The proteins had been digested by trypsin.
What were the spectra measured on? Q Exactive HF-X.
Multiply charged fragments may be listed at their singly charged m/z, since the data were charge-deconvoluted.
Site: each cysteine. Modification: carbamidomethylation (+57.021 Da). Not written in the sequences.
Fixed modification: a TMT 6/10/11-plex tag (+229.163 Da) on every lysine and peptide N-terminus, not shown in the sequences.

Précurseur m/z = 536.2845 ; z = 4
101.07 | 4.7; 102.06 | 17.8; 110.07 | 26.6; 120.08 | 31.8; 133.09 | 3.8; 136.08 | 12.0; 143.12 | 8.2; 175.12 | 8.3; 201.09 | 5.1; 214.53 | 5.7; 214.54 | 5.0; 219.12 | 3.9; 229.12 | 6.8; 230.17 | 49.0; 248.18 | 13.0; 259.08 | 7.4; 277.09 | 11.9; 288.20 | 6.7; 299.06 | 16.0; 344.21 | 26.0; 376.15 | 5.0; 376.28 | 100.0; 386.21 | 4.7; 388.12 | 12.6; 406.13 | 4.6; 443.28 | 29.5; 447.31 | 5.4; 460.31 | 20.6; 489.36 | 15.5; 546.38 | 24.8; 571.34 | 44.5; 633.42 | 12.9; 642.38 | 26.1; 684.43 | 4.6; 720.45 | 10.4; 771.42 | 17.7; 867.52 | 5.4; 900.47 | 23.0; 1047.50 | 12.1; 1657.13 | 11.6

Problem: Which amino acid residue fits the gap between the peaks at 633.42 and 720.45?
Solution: The spacing of 87.03 matches serine (S), whose residue mass is 87.03.

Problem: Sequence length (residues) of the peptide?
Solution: The peptide has 15 residues.

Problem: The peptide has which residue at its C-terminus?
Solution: Lysine (K).

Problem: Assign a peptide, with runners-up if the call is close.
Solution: NVQAEEM[Oxidation]VEFSSGLK
Estimated confidence: almost certain, 99%

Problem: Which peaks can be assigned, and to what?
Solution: [(101.07, "immonium Q"), (102.06, "immonium E"), (120.08, "immonium F"), (201.09, "internal AE"), (229.12, "internal VE"), (230.17, "tag ion"), (259.08, "internal EM[Oxidation]-18"), (277.09, "internal EM[Oxidation]"), (344.21, "b1"), (376.15, "internal EM[Oxidation]V"), (376.28, "y1"), (388.12, "internal EEM[Oxidation]-18"), (406.13, "internal EEM[Oxidation]"), (443.28, "b2"), (489.36, "y2"), (546.38, "y3"), (571.34, "b3"), (633.42, "y4"), (642.38, "b4"), (720.45, "y5"), (771.42, "b5"), (867.52, "y6"), (900.47, "b6"), (1047.50, "b7")]

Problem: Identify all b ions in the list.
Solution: b1, b2, b3, b4, b5, b6 and b7.

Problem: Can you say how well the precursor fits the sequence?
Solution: Referenced to the computed m/z of 536.2843, the error is +0.4 ppm.